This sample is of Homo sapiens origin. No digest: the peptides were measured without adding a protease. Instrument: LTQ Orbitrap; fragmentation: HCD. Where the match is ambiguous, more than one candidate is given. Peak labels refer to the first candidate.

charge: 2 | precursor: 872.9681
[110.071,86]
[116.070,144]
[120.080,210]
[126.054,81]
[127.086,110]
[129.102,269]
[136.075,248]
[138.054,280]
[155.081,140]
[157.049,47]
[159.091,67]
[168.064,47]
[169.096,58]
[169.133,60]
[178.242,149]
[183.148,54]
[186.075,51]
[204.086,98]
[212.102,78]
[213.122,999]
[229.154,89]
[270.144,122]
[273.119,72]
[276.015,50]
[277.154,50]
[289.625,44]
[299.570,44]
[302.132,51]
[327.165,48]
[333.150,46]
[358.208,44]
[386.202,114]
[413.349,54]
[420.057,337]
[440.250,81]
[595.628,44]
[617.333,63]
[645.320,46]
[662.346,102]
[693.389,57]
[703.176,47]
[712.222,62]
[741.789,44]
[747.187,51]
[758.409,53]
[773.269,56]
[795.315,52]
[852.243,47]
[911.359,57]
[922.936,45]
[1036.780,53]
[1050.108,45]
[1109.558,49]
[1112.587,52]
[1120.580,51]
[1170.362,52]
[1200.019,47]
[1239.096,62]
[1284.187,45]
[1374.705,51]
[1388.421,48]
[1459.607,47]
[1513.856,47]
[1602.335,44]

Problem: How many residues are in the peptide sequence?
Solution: Peptide length = 17 residues.

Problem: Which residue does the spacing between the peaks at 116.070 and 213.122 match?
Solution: The distance between the peaks is 97.052, which fits the residue mass of proline (P), 97.053.

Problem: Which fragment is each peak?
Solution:
* 116.070 = y1 +P
* 213.122 = y2 +P
* 270.144 = y3 +G
* 327.165 = y4 +G
* 440.250 = y5 +L
* 693.389 = y8 +GPV
* 386.202 = b4
* 662.346 = b6 +IY
* 1109.558 = b10
* 645.320 = b6-NH3
* 758.409 = b7-NH3
* 358.208 = a4
* 212.102 = internal GGP
* 273.119 = internal TGN
* 136.075 = Imm-Y

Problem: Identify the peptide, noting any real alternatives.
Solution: {"ITGNIYIYNGPVLGGPP": 0.99}

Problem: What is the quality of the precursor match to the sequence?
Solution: Using the theoretical m/z of 872.9671, one obtains an error of +1.2 ppm.

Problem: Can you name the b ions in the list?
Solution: b4, b6 and b10.

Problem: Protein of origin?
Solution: Tumor necrosis factor receptor superfamily member 3 (LTBR, P36941), residues 357 to 373.